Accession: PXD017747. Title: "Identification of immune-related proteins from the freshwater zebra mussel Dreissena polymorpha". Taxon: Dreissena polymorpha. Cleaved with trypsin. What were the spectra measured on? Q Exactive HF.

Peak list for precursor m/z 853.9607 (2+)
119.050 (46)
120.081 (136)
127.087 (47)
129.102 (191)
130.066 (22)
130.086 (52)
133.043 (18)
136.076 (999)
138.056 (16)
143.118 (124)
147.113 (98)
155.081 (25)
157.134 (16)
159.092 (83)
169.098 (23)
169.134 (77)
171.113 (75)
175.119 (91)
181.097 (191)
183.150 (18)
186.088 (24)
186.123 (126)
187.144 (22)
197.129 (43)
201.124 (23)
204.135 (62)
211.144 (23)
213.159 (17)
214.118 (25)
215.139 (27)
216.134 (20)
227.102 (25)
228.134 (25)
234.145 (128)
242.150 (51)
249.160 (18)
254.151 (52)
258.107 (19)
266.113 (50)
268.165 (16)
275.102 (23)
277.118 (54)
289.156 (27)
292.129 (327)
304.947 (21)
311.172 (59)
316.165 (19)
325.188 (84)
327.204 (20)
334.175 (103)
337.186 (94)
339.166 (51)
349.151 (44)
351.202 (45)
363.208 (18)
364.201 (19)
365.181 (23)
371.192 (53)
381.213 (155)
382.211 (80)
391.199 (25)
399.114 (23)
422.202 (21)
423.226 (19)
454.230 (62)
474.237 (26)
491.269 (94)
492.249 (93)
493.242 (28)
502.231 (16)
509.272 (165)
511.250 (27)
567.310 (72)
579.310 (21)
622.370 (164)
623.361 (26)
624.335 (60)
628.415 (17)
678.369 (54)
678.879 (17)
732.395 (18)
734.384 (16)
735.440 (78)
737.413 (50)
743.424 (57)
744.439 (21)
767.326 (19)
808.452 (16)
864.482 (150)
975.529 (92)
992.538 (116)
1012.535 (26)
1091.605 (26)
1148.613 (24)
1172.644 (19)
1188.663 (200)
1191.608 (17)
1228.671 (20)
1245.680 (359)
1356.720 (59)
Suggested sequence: GLYQGPVQEIIQFSK (99%)
Modified residues: none
Molecular formula: C79H123N19O23
Mass error: +1.7 ppm
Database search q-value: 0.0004
Protein match: Uncharacterized protein (DPMN_186670, A0A9D4DQ24)
Position in protein: 1082-1096
Protein's organism: Dreissena polymorpha
Precursor neutral mass: 1705.907 Da
Peaks accounted for: 147.113 [y1], 234.145 [y2], 381.213 [y3], 509.272 [y4], 735.440 [y6], 864.482 [y7], 992.538 [y8], 1091.605 [y9], 1188.663 [y10], 1245.680 [y11], 171.113 [b2], 334.175 [b3], 129.102 [y1-H2O], 130.086 [y1-NH3], 216.134 [y2-H2O], 492.249 [y4-NH3], 1356.720 [y12-NH3], 678.369 [y12-H2O(2+)], 316.165 [b3-H2O], 502.231 [b5-NH3], 143.118 [a2], 127.087 [int(GP-CO)], 155.081 [int(GP)], 169.134 [int(PV-CO)], 186.088 [int(QG)], 197.129 [int(PV)], 228.134 [int(VQ)], 242.150 [int(IQ)], 254.151 [int(GPV)], 258.107 [int(QE)], 292.129 [int(YQ)], 325.188 [int(PVQ)], 349.151 [int(YQG)], 371.192 [int(QEI)], 382.211 [int(QGPV)], 454.230 [int(PVQE)], 567.310 [int(PVQEI)], 120.081 [imm. F], 136.076 [imm. Y]